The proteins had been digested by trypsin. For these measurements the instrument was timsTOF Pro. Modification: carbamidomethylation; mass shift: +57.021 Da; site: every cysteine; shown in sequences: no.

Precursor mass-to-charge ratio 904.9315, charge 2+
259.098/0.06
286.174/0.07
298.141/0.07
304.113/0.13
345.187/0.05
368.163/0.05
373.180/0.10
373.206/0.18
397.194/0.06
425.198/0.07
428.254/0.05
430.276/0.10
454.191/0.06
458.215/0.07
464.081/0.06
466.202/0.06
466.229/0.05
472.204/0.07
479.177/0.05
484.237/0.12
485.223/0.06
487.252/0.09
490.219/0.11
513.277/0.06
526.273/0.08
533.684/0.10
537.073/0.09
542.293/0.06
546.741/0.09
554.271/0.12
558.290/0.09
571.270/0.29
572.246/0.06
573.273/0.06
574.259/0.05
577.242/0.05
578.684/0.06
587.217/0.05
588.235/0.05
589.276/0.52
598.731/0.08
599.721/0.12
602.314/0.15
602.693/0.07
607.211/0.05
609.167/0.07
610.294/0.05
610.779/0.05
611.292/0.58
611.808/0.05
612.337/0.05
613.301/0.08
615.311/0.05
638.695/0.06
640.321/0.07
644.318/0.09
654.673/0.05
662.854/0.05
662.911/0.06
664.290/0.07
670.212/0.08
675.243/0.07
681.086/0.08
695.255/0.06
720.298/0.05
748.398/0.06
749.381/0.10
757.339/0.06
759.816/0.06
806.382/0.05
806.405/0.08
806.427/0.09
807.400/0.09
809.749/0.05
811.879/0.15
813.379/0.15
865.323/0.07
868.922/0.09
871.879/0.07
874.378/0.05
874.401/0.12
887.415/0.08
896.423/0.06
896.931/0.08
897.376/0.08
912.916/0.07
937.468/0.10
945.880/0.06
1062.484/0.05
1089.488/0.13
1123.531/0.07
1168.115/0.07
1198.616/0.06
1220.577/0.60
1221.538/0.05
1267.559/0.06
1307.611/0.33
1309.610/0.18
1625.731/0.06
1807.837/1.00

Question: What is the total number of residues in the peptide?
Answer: 18 residues long.

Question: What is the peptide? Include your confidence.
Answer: SVVSESPADMGFGDAAIR
Chance of being right: 0.99

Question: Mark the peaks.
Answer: 286.174 b3 | 304.113 SES internal | 373.206 b4 | 430.276 y4 | 484.237 b5-H2O | 571.270 b6-H2O | 589.276 b6 | 602.314 y6 | 610.779 y12 2+ | 749.381 y7 | 806.405 y8 | 811.879 y16 2+ | 896.423 precursor-NH3 2+ | 896.931 precursor-NH3 2+ M+1 | 937.468 y9 | 1123.531 y11 | 1220.577 y12 | 1307.611 y13

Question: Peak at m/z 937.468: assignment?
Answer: m/z 937.468 is identified as y9, representing the last 9 residues (MGFGDAAIR), charge 1+.